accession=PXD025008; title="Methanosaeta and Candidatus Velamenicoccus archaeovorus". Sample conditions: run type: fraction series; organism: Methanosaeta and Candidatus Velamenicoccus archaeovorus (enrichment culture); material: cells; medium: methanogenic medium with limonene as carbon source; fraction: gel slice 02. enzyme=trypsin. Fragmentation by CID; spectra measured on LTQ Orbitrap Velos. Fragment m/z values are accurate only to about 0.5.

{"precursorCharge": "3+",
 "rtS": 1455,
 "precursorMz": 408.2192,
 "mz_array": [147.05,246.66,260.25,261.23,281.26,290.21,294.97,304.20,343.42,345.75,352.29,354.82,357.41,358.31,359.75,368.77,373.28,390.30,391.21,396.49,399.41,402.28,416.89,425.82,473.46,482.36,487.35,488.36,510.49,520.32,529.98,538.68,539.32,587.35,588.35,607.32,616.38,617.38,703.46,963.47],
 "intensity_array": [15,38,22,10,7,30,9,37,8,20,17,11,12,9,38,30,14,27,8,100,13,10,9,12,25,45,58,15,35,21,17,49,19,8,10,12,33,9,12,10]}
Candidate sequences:
1) AREYSENLIK [99%]
Precursor mass error: +0.3 ppm | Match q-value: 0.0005 | Measured neutral mass: 1221.636 Da | Stretches of unproven order: A1-Y4
Peak labels:
  147.05 y1
  260.25 y2
  373.28 y3
  487.35 y4
  616.38 y5
  703.46 y6
  352.29 y6(2+)
  520.32 b4
  607.32 b5
  304.20 b5(2+)
  368.77 b6(2+)
  425.82 b7(2+)
  963.47 b8
  482.36 b8(2+)
  538.68 b9(2+)
  343.42 y6-H2O(2+)
  359.75 b6-H2O(2+)
  416.89 b7-H2O(2+)
  473.46 b8-H2O(2+)
  529.98 b9-H2O(2+)
  402.28 parent-H2O(3+)
  488.36 y4 13C
  617.38 y5 13C